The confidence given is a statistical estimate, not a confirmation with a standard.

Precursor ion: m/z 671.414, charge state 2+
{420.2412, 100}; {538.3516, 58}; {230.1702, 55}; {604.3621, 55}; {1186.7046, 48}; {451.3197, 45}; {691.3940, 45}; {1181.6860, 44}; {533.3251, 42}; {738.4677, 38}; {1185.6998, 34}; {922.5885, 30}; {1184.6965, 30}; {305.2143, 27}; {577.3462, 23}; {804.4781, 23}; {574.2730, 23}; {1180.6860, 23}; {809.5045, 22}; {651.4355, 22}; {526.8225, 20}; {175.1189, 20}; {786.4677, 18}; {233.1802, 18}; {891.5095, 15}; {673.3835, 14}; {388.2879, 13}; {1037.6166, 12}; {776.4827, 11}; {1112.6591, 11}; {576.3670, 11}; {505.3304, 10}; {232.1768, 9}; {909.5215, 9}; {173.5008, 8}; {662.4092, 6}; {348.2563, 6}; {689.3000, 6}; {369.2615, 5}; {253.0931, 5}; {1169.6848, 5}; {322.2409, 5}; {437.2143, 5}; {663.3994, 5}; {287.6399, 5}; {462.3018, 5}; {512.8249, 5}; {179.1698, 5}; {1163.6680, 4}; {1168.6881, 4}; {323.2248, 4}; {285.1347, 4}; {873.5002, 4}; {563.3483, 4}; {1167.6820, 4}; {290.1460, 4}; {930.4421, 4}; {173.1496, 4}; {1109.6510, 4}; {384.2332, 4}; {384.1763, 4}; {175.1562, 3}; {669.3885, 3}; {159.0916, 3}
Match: [+304.2071]-DLASLSK[+304.2071]
Confidence: 99%
Modified residues: a TMTpro tag on the N-terminus and a TMTpro tag on K7; Molecular formula: C47[13C]14H106N10[15N]4O18; Backbone bonds with an ion: 6 of 6; Protein: Family with sequence similarity 114, member A2 (Fam114a2, A0ABK0LAK6); Location: 425-431
Annotated peaks:
y1+	451.32
y2+	538.35
y3+	651.44
y4+	738.47
y5+	809.50
y6+	922.59
b1+	420.24
b2+	533.33
b3+	604.36
b4+	691.39
b5+	804.48
b6+	891.51
b4-H2O+	673.38
b5-H2O+	786.47
b6-H2O+	873.50
a2+	505.33
a3+	576.37
a4+	663.40
a5+	776.48
parent-H2O++	662.41
tag ion	305.21

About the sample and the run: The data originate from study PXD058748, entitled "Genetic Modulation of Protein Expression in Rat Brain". organism=Rattus norvegicus. Sample conditions: material: whole brain. The proteins underwent trypsin digestion. Instrument and fragmentation method: Orbitrap Fusion, HCD.